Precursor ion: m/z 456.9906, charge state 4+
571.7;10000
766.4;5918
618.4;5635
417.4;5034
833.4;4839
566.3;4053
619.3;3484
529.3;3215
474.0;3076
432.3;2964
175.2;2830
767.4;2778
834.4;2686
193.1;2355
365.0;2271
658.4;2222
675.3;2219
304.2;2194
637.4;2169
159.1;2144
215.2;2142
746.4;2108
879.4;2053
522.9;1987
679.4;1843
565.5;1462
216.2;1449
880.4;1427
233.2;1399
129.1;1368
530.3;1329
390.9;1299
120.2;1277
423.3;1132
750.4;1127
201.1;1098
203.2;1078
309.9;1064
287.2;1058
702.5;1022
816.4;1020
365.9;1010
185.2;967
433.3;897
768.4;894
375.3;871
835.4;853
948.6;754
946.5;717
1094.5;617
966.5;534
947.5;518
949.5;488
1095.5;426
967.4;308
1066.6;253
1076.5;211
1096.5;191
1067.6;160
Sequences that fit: {"LFRFDAEISQWKER": "confident, 99%"}
Modifications: none | Precursor error: +0.8 ppm | From protein: E3 SUMO-protein ligase RanBP2 (Ranbp2, Q9ERU9) | Protein positions: 1879-1892 | Organism: Mus musculus | Order taken from the database: F2-D5
Peaks accounted for:
120.2: Imm-F
159.1: Imm-W
175.2: y1
233.2: a2
287.2: y2-17
304.2: y2
309.9: y4^2
417.4: b3 or y6^2
432.3: y3
433.3: y3+i
474.0: y7^2
529.3: y8-18^2
571.7: y13^3
618.4: y4
679.4: b5
746.4: y5
750.4: b6
816.4: y6-17
833.4: y6
834.4: y6+i
879.4: b7
880.4: b7+i
946.5: y7
947.5: y7+i

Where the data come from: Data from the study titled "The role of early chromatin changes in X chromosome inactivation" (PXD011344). Organism: Mus musculus. Sample details: strain: TX1072 female embryonic stem cell line or derived clone; material: embryonic stem cell nuclear extract; extract: anti-FLAG immunoprecipitation, on-bead digest. Protein cleavage by trypsin. MS instrument: Orbitrap Fusion | fragmentation: HCD. Fragment tolerance: 0.5 m/z.